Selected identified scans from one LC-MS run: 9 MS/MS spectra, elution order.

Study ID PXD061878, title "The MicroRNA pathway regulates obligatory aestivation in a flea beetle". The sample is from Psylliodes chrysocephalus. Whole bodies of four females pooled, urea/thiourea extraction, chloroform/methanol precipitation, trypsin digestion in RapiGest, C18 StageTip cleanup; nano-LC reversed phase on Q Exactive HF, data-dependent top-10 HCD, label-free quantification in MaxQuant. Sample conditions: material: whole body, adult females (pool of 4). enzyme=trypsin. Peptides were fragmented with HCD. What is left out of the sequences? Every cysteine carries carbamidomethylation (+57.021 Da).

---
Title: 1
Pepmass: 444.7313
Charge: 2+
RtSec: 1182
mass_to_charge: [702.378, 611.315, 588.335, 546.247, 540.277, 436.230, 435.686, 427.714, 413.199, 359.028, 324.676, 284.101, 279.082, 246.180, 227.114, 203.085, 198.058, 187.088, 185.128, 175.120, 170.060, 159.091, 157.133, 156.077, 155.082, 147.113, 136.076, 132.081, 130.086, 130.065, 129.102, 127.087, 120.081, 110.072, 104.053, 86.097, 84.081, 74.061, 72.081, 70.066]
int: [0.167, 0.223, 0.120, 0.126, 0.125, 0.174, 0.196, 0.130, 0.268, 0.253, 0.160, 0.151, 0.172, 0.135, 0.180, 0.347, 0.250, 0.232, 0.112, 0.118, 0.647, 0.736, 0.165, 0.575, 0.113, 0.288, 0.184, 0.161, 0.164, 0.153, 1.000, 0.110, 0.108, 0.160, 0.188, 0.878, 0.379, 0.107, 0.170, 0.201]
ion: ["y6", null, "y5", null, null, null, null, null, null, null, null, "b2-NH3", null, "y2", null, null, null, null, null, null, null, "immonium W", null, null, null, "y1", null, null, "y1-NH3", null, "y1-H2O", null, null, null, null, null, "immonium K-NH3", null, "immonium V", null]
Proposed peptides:
  WNDVQVK (99%)

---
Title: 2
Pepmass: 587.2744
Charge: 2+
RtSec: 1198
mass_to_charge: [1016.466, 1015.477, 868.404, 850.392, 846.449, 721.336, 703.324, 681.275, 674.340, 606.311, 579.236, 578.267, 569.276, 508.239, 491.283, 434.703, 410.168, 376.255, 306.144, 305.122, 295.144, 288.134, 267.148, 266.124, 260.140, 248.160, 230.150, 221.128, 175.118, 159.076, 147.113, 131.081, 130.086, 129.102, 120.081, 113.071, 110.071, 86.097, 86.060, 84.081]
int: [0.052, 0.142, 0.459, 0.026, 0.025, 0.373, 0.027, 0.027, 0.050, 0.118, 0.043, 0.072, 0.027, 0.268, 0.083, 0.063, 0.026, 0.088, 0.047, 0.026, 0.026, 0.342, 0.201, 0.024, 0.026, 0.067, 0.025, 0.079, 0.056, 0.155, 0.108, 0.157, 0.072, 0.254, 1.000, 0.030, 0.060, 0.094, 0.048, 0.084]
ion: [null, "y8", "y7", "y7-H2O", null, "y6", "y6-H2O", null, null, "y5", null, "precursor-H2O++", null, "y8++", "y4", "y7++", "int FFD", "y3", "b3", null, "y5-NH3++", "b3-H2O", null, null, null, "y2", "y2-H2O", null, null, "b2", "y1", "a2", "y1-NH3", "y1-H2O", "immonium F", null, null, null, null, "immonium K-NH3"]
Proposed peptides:
  GTFFDDDKTK (99%)

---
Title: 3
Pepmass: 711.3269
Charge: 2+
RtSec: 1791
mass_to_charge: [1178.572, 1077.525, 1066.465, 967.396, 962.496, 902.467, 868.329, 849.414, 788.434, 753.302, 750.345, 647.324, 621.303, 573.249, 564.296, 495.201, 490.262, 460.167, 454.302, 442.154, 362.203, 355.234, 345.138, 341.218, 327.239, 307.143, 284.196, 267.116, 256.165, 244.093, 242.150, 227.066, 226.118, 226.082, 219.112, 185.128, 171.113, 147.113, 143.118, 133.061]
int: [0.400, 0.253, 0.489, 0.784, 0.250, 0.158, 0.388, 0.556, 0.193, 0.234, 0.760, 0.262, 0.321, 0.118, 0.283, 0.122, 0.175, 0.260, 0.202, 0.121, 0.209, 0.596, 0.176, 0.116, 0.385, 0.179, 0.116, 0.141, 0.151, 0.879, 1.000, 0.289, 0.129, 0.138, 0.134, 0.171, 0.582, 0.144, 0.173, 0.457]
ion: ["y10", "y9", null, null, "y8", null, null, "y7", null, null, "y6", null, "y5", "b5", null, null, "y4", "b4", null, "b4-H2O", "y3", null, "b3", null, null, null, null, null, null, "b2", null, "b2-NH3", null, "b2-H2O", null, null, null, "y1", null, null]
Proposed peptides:
  DQTDLVEMQNTK (90%)

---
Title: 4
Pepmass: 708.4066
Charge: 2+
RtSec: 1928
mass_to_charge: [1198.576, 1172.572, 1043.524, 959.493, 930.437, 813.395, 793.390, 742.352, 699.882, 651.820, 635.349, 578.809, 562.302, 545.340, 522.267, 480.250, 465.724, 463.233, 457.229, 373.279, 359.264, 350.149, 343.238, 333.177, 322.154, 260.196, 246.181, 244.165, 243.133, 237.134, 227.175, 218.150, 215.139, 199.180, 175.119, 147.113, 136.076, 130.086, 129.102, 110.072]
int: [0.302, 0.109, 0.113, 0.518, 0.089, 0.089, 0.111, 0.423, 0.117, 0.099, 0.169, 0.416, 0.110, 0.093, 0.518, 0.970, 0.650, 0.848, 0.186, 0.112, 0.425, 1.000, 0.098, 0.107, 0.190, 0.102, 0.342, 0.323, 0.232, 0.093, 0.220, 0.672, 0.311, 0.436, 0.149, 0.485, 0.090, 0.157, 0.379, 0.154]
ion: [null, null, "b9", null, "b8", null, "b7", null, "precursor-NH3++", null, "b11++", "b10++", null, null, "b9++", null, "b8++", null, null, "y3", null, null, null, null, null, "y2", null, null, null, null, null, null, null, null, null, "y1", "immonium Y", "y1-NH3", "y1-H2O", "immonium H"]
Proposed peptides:
  RTDSGLYHILLK (90%)
Probably co-isolated: LLDDPRFPEDAK/2 at m/z 708.36, with y2 = 218.150, b2 = 227.175, y3 = 333.177, b4 = 457.229, y8 = 959.493, b10 = 1198.576

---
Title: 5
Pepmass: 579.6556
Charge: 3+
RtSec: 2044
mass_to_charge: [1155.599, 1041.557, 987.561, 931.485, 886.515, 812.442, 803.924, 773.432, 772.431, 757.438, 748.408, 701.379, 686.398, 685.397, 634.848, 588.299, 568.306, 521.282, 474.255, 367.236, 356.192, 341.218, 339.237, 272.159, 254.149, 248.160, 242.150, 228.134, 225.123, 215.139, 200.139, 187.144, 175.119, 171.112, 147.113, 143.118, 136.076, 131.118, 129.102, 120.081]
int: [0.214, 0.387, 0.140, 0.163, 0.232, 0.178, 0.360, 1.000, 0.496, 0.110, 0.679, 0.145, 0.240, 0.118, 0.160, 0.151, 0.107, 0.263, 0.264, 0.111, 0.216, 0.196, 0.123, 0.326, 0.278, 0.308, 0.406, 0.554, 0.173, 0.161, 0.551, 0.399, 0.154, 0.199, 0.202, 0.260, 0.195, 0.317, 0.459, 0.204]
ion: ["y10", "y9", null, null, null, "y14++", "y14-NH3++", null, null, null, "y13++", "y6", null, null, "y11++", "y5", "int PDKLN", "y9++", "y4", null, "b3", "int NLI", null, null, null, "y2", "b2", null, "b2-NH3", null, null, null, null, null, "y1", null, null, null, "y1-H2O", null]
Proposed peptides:
  IQNLINPDKLNPETK (99%)

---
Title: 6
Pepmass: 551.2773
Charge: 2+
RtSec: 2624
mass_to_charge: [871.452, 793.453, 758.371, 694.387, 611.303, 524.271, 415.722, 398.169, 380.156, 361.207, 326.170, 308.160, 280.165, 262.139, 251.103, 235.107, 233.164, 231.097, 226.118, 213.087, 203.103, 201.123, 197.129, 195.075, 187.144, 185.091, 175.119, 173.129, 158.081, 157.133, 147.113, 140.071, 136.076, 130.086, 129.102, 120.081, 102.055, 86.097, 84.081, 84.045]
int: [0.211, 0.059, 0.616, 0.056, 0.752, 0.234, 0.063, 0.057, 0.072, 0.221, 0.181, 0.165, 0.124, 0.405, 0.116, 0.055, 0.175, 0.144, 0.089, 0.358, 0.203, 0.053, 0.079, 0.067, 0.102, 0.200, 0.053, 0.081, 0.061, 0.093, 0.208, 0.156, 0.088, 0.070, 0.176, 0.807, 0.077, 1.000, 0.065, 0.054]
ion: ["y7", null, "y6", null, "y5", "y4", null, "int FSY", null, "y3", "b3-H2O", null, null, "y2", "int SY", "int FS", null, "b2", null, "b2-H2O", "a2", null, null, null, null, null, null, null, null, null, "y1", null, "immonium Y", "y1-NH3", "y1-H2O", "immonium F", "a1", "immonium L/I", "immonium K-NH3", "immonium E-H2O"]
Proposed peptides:
  ETLFSYVDK (99%)

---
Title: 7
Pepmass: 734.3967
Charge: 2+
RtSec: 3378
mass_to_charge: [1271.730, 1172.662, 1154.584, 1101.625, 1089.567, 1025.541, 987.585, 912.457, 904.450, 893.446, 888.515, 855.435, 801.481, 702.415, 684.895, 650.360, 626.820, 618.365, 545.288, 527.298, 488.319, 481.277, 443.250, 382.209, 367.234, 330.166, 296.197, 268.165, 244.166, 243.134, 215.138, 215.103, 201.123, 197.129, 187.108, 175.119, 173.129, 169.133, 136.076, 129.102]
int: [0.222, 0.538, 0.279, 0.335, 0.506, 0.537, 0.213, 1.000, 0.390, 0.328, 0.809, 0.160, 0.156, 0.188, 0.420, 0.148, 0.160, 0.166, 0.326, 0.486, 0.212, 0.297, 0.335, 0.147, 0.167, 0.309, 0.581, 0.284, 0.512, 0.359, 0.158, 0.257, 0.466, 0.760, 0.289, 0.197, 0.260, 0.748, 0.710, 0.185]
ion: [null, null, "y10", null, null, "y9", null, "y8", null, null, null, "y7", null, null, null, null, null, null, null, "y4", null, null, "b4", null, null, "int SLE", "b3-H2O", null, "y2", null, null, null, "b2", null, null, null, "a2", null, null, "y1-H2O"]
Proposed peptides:
  ISLELGAQEPWPK (99%)
Probably co-isolated: VPVANVSVVDLTVR/2 at m/z 734.43, with y1 = 175.119, b2 = 197.129, b4 = 367.234, b5 = 481.277, y4 = 488.319, y6 = 702.415, y7 = 801.481, y8 = 888.515, y9 = 987.585, y10 = 1101.625, y11 = 1172.662, y12 = 1271.730

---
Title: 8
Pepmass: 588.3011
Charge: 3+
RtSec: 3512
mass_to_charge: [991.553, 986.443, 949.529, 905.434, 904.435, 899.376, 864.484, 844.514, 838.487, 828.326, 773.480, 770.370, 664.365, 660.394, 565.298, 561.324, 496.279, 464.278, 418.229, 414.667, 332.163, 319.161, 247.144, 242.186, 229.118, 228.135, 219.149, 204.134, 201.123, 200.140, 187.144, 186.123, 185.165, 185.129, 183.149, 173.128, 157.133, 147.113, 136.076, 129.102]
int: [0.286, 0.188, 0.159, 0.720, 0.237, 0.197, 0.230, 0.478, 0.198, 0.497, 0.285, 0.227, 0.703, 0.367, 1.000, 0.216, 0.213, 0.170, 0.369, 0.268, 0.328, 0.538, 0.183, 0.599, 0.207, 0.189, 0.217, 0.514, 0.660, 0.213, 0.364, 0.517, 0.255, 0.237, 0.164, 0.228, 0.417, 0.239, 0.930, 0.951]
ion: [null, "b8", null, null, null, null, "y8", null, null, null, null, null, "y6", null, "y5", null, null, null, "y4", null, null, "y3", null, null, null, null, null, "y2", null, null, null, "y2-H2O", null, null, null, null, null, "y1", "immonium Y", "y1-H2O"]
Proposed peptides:
  YDDKYTLSLVFVDGK (99%)

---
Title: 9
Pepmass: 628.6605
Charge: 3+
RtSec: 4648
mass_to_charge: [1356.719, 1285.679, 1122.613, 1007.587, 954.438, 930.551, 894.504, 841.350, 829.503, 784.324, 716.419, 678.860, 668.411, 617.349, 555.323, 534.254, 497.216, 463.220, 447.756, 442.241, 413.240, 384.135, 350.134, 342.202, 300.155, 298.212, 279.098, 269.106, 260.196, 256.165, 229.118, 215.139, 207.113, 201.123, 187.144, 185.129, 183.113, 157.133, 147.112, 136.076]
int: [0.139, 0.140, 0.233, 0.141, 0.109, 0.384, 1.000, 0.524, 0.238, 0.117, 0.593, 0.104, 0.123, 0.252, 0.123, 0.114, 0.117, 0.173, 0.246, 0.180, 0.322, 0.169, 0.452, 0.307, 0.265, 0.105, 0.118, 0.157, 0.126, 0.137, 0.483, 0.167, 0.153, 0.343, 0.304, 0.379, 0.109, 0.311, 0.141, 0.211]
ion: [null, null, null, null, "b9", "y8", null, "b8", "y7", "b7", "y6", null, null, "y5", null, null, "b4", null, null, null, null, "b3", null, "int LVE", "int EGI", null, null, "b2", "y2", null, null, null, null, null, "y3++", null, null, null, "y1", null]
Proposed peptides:
  MHDISAEGITLVEDILK (90%)